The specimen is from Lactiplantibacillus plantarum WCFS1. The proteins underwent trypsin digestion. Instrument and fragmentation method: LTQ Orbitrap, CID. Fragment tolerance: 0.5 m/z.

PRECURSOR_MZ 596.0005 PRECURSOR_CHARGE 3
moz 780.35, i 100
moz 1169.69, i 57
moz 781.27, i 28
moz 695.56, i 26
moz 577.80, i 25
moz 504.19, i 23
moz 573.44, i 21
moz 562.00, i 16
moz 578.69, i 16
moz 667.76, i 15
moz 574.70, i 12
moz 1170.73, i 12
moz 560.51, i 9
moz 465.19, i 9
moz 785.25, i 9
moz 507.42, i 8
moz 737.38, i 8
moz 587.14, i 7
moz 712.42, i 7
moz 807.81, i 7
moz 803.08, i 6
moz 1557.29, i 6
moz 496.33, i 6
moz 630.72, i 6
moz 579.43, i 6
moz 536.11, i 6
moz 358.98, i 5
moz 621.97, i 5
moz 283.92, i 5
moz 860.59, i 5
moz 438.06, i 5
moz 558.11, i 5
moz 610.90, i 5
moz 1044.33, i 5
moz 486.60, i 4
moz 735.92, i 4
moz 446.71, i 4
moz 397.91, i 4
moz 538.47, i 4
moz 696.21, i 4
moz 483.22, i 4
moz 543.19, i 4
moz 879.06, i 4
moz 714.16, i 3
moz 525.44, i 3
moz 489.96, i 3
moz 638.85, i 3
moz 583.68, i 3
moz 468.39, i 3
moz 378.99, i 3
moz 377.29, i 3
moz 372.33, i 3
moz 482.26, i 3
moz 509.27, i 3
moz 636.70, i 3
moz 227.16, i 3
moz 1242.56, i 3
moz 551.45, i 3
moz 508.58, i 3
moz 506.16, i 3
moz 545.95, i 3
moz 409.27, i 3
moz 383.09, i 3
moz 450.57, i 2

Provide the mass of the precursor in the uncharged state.
1784.980 Da, where the mass equals 3 times (m/z − 1.00728).

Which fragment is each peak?
383.09 is y3 +HRA; 573.44 is y10++; 1242.56 is y11 +P; 621.97 is y11++; 695.56 is y12++ +F; 780.35 is y14++ +GI; 227.16 is b2 +LI; 538.47 is b10++; 560.51 is b15-H2O+++

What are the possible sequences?
LIGIFPTIGYAAWHRA, 99%

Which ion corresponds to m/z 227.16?
The identity of the m/z 227.16 peak is b2: the first 2 residues (LI), charge 1+.

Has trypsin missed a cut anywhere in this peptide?
1, C-terminal to R15.